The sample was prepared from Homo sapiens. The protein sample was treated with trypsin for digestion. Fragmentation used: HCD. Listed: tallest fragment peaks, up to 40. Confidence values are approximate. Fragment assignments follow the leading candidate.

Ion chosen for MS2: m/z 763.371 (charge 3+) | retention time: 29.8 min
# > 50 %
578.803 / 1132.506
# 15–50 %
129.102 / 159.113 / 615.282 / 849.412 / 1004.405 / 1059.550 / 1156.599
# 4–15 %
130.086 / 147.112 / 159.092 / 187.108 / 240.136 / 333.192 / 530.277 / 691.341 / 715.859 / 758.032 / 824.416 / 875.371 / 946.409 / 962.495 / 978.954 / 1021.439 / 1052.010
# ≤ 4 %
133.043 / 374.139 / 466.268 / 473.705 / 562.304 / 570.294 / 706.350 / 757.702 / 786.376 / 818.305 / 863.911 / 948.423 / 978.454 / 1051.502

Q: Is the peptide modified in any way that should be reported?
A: Yes, this peptide carries carbamidomethylation on C3.

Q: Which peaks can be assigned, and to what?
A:
m/z 578.803: y10(2+)
m/z 1132.506: b10
m/z 1059.550: y9
m/z 129.102: y1-H2O
m/z 159.113: a2
m/z 1156.599: y10
m/z 615.282: b11(2+)
m/z 1004.405: b9
m/z 849.412: y7
m/z 159.092: immonium W
m/z 147.112: y1
m/z 333.192: y2
m/z 530.277: y9(2+)
m/z 691.341: y5
m/z 875.371: b8
m/z 978.954: b18(2+)+i
m/z 758.032: parent-NH3(3+)+i
m/z 962.495: y8
m/z 130.086: y1-NH3
m/z 187.108: b2
m/z 1052.010: y18(2+)+i
m/z 978.454: b18(2+)
m/z 570.294: y10-NH3(2+)
m/z 133.043: immonium C(cam)
m/z 1051.502: y18(2+)
m/z 562.304: y4
m/z 863.911: b16(2+)
m/z 757.702: parent-NH3(3+)
m/z 466.268: PPLSA internal

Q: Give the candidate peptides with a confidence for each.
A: {"SVC(+57.02)GREGEEKPPLSAETQWK": "confident, 99%"}

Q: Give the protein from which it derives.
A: Dimethylglycine dehydrogenase, mitochondrial (DMGDH, Q9UI17), residues 28 to 47.

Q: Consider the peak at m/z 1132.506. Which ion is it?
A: The peak at m/z 1132.506 is b10: the first 10 residues (SVCGREGEEK), charge 1+.